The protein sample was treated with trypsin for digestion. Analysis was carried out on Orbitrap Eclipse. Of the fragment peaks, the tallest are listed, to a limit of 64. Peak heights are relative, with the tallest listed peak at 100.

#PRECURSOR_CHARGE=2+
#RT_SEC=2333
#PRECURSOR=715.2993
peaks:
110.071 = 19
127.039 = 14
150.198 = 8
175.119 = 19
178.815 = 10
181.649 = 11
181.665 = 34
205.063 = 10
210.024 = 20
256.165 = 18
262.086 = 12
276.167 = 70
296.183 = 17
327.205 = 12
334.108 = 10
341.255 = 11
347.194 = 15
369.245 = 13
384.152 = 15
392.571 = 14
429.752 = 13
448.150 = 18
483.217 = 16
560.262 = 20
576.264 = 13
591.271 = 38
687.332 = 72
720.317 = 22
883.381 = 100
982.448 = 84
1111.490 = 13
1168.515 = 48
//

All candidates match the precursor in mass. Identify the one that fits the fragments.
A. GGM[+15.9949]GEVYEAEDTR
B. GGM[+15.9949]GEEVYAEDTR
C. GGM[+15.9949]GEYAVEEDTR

A, GGM[+15.9949]GEVYEAEDTR. Ion types: b and y; matched: 10 for A, 8 for B and 7 for C.

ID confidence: confident, 99%
Peaks accounted for:
- y1, 175.119
- GM[+15.9949] internal, 205.063
- b3, 262.086
- y2, 276.167
- M[+15.9949]GE internal, 334.108
- b5-CH4SO, 384.152
- b5, 448.150
- y8-NH3 2+, 483.217
- y5, 591.271
- y6, 720.317
- y7, 883.381
- y8, 982.448
- y9, 1111.490
- y10, 1168.515